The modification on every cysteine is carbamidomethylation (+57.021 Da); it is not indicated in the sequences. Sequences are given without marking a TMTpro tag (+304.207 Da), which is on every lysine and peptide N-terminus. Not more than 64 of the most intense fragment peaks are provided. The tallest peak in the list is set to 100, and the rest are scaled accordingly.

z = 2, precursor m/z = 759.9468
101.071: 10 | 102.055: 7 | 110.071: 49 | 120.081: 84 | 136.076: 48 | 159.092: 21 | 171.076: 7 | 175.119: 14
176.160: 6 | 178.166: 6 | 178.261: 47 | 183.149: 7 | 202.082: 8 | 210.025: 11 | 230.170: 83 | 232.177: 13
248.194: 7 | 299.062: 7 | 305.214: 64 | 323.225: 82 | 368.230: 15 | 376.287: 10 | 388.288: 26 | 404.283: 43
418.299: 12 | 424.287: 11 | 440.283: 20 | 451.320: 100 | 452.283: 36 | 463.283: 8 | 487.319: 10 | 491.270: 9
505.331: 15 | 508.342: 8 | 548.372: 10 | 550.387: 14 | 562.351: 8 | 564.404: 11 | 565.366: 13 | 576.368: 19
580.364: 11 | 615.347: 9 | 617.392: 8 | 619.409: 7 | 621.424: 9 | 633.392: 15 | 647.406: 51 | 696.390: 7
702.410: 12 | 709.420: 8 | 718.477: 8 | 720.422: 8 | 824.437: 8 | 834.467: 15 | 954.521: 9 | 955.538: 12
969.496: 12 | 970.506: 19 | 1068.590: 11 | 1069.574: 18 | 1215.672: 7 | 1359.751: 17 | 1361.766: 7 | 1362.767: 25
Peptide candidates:
- FLGSMEVK: confident
Calculated monoisotopic mass: 1517.8773 Da
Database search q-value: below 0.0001
Source protein: DCC-interacting protein 13-alpha (Appl1, Q8K3H0)
Order not fixed by the main ion series: G3-S4, M5-E6
Peak annotations: 102.055: imm. E, 120.081: imm. F, 305.214: whole tag, 424.287: a1, 451.320: y1, 452.283: b1, 550.387: y2, 565.366: b2, 709.420: b4, 954.521: y6, 969.496: b6

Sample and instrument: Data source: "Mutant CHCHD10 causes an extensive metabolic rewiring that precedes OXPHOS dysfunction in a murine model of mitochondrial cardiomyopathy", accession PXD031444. The sample originates from Mus musculus. Sample conditions: material: heart. Digestion protease: trypsin. Mass spectrometer Orbitrap Fusion Lumos, fragmentation HCD.